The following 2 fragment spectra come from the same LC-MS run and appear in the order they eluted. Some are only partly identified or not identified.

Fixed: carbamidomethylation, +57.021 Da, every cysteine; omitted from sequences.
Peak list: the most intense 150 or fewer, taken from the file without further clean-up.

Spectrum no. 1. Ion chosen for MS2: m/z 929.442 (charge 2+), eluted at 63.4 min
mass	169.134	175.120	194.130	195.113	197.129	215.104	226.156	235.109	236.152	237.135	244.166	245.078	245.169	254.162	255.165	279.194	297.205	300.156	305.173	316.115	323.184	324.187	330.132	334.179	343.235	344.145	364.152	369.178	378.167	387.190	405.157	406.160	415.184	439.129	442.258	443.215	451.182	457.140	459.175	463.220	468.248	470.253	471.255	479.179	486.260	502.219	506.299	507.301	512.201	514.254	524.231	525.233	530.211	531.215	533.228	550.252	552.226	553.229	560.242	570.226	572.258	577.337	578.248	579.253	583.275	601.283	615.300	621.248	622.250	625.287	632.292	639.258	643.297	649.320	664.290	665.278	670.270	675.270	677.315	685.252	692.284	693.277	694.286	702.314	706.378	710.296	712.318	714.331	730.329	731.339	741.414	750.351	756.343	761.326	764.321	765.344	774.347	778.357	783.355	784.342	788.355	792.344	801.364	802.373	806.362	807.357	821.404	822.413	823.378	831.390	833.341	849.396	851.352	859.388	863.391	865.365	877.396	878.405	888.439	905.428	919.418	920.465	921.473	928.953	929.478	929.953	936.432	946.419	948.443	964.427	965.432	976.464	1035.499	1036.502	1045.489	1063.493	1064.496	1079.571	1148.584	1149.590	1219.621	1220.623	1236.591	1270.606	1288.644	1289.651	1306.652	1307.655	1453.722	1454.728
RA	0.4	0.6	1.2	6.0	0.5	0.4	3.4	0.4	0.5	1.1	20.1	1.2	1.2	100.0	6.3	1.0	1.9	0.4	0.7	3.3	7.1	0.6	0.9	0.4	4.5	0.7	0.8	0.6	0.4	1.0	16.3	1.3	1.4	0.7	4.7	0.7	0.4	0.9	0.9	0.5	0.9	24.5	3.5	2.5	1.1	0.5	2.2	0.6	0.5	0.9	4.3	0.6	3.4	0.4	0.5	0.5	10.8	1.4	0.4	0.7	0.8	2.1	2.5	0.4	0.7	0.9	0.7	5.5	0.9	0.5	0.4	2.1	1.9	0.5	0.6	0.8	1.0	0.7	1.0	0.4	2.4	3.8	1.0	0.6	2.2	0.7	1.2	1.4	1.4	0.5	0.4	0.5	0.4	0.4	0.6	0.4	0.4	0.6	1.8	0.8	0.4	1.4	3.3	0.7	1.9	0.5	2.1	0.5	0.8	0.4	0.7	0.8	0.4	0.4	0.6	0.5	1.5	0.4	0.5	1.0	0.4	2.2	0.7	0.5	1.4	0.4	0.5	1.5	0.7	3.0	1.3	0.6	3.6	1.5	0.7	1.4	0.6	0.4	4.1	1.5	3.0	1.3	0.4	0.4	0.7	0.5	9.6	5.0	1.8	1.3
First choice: no peptide assigned
Measured neutral mass: 1856.869 Da

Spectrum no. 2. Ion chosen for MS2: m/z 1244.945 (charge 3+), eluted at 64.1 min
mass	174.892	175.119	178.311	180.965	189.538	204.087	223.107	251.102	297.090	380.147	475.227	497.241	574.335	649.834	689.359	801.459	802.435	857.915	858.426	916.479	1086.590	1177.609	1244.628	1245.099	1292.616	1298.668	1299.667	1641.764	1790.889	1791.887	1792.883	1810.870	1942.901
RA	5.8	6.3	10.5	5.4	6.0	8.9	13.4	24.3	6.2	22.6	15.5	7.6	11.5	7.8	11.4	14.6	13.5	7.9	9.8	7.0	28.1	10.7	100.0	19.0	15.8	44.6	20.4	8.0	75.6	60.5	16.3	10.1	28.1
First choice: no confident match
Measured neutral mass: 3731.813 Da

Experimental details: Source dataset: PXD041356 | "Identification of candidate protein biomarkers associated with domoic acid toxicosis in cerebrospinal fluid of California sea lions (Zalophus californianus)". This one is from Zalophus californianus. Sample details: material: cerebrospinal fluid; setting: stranded animals in rehabilitation, collected post-mortem. The digestion used trypsin. Tandem mass spectra were obtained on Orbitrap Fusion Lumos.